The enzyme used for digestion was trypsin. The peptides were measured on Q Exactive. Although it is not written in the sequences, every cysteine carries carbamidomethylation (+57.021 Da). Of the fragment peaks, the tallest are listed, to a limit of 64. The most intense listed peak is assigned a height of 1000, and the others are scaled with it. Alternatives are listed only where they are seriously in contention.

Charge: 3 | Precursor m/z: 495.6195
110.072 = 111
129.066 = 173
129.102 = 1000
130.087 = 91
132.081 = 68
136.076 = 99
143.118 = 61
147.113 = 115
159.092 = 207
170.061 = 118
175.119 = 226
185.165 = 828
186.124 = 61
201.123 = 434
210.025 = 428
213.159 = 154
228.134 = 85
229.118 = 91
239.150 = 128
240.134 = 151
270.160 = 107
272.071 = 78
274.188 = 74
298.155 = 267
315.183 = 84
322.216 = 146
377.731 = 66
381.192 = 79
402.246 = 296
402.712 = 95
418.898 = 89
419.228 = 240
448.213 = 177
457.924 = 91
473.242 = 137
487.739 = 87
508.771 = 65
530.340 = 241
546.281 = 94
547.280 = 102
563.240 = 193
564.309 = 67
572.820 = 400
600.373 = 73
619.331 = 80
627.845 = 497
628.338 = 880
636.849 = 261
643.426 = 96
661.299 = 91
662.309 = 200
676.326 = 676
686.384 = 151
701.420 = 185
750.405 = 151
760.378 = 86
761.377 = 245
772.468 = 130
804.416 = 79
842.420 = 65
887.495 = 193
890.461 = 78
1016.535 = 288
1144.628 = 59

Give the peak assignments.
628.338 [y10-NH3 2+], 185.165 [a2], 627.845 [y10-H2O 2+], 572.820 [y9 2+], 402.246 [y3], 1016.535 [y8], 636.849 [y10 2+], 530.340 [y4], 175.119 [y1], 887.495 [y7], 213.159 [b2], 686.384 [y11 2+], 322.216 [y5 2+], 772.468 [y6], 643.426 [y5], 457.924 [y11 3+], 228.134 [int VQ], 274.188 [y2], 564.309 [y9-NH3 2+], 377.731 [y6-H2O 2+], 842.420 [b7], 508.771 [y8 2+], 1144.628 [y9]

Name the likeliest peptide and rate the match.
LVQKEDELKQVR
How sure: near certain, 99%
Probably mixed in: WKIDGSER, charge 2, m/z 495.75; its peaks: 315.183 [b2], 448.213 [y4], 563.240 [y5], 676.326 [y6], 804.416 [y7]